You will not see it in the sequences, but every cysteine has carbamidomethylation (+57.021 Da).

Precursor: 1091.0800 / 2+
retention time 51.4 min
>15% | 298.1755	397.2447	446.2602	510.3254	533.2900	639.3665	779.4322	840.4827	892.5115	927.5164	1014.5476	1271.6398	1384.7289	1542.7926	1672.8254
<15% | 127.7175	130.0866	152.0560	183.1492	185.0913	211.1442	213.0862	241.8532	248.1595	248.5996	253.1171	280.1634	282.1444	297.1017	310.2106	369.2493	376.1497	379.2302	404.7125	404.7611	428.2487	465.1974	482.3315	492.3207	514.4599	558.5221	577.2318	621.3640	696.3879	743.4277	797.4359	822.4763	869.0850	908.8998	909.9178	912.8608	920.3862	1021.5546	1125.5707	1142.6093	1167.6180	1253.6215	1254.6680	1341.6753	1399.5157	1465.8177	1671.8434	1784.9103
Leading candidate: SPLVLEGTIEQSSPPLSPTTK
Certainty: 0.99
PTMs: none
Formula: C96H161N23O34
Intensity explained: 85%
Organism: Homo sapiens
Measured neutral mass: 2180.145 Da
Residues the ladder does not order: S1-P2, P15-L16, P18-T19, T20-K21
Ions assigned:
mz,ion
130.0866,y1-NH3
183.1492,internal PL-CO
185.0913,b2
211.1442,internal PL
248.1595,y2
280.1634,b3-H2O
282.1444,internal SPP
298.1755,b3
310.2106,internal PLV
369.2493,a4
379.2302,b4-H2O
397.2447,b4
428.2487,y4-H2O
446.2602,y4
482.3315,a5
492.3207,b5-H2O
510.3254,b5
533.2900,y5
621.3640,b6-H2O
639.3665,b6
696.3879,b7
743.4277,y7
779.4322,b8-H2O
797.4359,b8
822.4763,y8-H2O
840.4827,y8
892.5115,b9-H2O
927.5164,y9
1014.5476,y10
1021.5546,b10-H2O
1125.5707,y11-NH3
1142.6093,y11
1167.6180,b11
1253.6215,y12-H2O
1254.6680,b12
1271.6398,y12
1341.6753,b13
1384.7289,y13
1542.7926,y15
1671.8434,y16
1784.9103,y17

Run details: Sample organism: Homo sapiens. Fragmentation used: HCD.